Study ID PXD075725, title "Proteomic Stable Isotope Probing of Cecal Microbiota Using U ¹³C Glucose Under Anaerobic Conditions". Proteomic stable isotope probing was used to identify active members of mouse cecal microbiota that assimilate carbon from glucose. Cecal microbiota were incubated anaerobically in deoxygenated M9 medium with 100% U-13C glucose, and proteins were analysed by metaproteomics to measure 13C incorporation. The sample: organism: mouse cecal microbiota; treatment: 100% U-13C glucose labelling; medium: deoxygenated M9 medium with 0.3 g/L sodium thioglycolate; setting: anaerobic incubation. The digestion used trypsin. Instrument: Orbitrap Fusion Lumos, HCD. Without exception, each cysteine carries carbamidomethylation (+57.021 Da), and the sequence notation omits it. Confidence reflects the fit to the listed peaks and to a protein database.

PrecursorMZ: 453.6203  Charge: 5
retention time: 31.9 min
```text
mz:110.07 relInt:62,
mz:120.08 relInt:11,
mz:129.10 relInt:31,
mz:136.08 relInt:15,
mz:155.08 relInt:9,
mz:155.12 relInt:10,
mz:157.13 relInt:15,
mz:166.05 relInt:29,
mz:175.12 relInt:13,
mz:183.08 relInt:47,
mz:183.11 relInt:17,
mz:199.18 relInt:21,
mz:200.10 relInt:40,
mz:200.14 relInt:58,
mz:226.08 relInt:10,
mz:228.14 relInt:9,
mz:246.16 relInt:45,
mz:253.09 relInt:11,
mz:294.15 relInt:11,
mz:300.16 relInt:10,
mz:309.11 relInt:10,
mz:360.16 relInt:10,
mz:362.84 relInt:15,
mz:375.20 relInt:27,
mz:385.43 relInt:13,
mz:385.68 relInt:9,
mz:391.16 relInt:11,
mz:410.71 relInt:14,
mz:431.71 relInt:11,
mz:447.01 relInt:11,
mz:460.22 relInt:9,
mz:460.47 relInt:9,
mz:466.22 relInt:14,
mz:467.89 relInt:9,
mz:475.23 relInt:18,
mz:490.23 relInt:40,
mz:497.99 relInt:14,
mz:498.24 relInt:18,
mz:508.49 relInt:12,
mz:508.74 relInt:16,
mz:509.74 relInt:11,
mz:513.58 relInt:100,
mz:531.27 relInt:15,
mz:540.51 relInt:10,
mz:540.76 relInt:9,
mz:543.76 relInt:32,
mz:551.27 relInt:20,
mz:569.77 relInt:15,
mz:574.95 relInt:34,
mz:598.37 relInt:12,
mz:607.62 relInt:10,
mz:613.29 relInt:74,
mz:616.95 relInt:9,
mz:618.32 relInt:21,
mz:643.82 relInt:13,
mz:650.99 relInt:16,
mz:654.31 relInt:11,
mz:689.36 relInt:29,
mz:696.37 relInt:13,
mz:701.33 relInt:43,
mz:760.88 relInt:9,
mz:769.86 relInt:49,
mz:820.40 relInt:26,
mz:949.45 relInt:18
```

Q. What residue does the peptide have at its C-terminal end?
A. Arginine (R).

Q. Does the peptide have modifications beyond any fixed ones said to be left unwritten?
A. No.

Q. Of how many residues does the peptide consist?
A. Length: 20 residues.

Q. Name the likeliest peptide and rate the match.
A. AQNLDAIHDTVHEMAKDEAR
Match confidence: high
Lower-ranked matches: none in contention

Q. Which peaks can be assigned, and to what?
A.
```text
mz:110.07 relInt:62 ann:imm H,
mz:120.08 relInt:11 ann:?,
mz:129.10 relInt:31 ann:?,
mz:136.08 relInt:15 ann:?,
mz:155.08 relInt:9 ann:?,
mz:155.12 relInt:10 ann:?,
mz:157.13 relInt:15 ann:?,
mz:166.05 relInt:29 ann:?,
mz:175.12 relInt:13 ann:y1,
mz:183.08 relInt:47 ann:b2-NH3,
mz:183.11 relInt:17 ann:?,
mz:199.18 relInt:21 ann:?,
mz:200.10 relInt:40 ann:b2,
mz:200.14 relInt:58 ann:int(AK),
mz:226.08 relInt:10 ann:?,
mz:228.14 relInt:9 ann:int(NL),
mz:246.16 relInt:45 ann:y2,
mz:253.09 relInt:11 ann:int(HD),
mz:294.15 relInt:11 ann:?,
mz:300.16 relInt:10 ann:int(LDA),
mz:309.11 relInt:10 ann:?,
mz:360.16 relInt:10 ann:?,
mz:362.84 relInt:15 ann:y9^3+,
mz:375.20 relInt:27 ann:y3,
mz:385.43 relInt:13 ann:?,
mz:385.68 relInt:9 ann:?,
mz:391.16 relInt:11 ann:?,
mz:410.71 relInt:14 ann:y7^2+,
mz:431.71 relInt:11 ann:?,
mz:447.01 relInt:11 ann:?,
mz:460.22 relInt:9 ann:?,
mz:460.47 relInt:9 ann:?,
mz:466.22 relInt:14 ann:y8-H2O^2+,
mz:467.89 relInt:9 ann:y12^3+,
mz:475.23 relInt:18 ann:y8^2+,
mz:490.23 relInt:40 ann:y4,
mz:497.99 relInt:14 ann:?,
mz:498.24 relInt:18 ann:?,
mz:508.49 relInt:12 ann:?,
mz:508.74 relInt:16 ann:?,
mz:509.74 relInt:11 ann:?,
mz:513.58 relInt:100 ann:y13^3+,
mz:531.27 relInt:15 ann:?,
mz:540.51 relInt:10 ann:?,
mz:540.76 relInt:9 ann:?,
mz:543.76 relInt:32 ann:y9^2+,
mz:551.27 relInt:20 ann:y14^3+,
mz:569.77 relInt:15 ann:?,
mz:574.95 relInt:34 ann:y15^3+,
mz:598.37 relInt:12 ann:?,
mz:607.62 relInt:10 ann:?,
mz:613.29 relInt:74 ann:b6,
mz:616.95 relInt:9 ann:?,
mz:618.32 relInt:21 ann:y5,
mz:643.82 relInt:13 ann:y11^2+,
mz:650.99 relInt:16 ann:y17^3+,
mz:654.31 relInt:11 ann:?,
mz:689.36 relInt:29 ann:y6,
mz:696.37 relInt:13 ann:?,
mz:701.33 relInt:43 ann:y12^2+,
mz:760.88 relInt:9 ann:?,
mz:769.86 relInt:49 ann:y13^2+,
mz:820.40 relInt:26 ann:y7,
mz:949.45 relInt:18 ann:y8
```

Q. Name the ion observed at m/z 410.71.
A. At m/z 410.71: y7^2+, corresponding to the last 7 residues (MAKDEAR), charge 2+.

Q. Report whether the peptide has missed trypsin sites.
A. 1, after K16.

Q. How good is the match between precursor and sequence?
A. m/z calculated: 453.6203. Resulting error: 0.0 ppm.

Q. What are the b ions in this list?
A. b2 and b6.